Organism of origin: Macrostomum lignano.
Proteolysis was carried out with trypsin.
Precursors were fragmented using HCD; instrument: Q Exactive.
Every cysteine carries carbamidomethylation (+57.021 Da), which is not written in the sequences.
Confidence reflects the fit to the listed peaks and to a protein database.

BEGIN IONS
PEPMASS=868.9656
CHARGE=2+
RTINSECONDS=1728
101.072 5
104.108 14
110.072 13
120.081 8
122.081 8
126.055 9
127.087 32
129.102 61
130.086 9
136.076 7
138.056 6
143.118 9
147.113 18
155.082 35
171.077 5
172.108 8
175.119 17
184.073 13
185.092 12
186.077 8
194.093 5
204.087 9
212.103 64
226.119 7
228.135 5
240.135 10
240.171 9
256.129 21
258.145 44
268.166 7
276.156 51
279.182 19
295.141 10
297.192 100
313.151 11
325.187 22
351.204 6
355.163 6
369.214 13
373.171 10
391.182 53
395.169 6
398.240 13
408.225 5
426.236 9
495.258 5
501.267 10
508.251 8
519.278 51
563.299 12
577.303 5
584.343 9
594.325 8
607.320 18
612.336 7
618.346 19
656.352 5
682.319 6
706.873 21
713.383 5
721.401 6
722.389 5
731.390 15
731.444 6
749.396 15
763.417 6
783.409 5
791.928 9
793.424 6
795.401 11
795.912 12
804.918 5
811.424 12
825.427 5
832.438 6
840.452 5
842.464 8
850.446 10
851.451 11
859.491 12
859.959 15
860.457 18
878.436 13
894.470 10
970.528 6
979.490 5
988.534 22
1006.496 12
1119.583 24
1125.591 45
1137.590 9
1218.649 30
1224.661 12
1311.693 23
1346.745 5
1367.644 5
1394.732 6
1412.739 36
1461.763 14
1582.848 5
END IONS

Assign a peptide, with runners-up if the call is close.
GPGITSVHEQLVKDEK [firm]

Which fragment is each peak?
m/z 101.072: immonium Q
m/z 110.072: immonium H
m/z 127.087: a2
m/z 129.102: y1-H2O
m/z 130.086: y1-NH3
m/z 147.113: y1
m/z 155.082: b2
m/z 194.093: b3-H2O
m/z 212.103: b3
m/z 258.145: y2-H2O
m/z 268.166: int PGI
m/z 276.156: y2
m/z 297.192: a4
m/z 325.187: b4
m/z 369.214: int PGIT
m/z 373.171: y3-H2O
m/z 391.182: y3
m/z 395.169: int HEQ
m/z 398.240: a5
m/z 408.225: b5-H2O
m/z 426.236: b5
m/z 495.258: b6-H2O
m/z 501.267: y4-H2O
m/z 508.251: int HEQL
m/z 519.278: y4
m/z 563.299: y9++
m/z 584.343: a7
m/z 594.325: b7-H2O
m/z 612.336: b7
m/z 618.346: y5
m/z 656.352: y11++
m/z 706.873: y12++
m/z 721.401: a8
m/z 722.389: b14-H2O++
m/z 731.390: b14++
m/z 749.396: b8
m/z 763.417: y13++
m/z 783.409: y14-NH3++
m/z 791.928: y14++
m/z 795.912: b15++
m/z 840.452: y15++
m/z 842.464: y7-NH3
m/z 850.446: a9
m/z 859.491: y7
m/z 859.959: p-H2O++
m/z 860.457: p-NH3++
m/z 878.436: b9
m/z 970.528: y8-H2O
m/z 988.534: y8
m/z 1006.496: b10
m/z 1119.583: b11
m/z 1125.591: y9
m/z 1218.649: b12
m/z 1224.661: y10
m/z 1311.693: y11
m/z 1346.745: b13
m/z 1394.732: y12-H2O
m/z 1412.739: y12
m/z 1461.763: b14
m/z 1582.848: y14

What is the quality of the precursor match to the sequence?
The expected m/z is 868.9625, making the error +3.6 ppm.

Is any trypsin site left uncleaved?
Yes: after K13 (1 in all).

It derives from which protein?
SHSP domain-containing protein (BOX15_Mlig011207g2, A0A267EKQ7), residues 159 to 174; it is shared, with other genes numbering 1.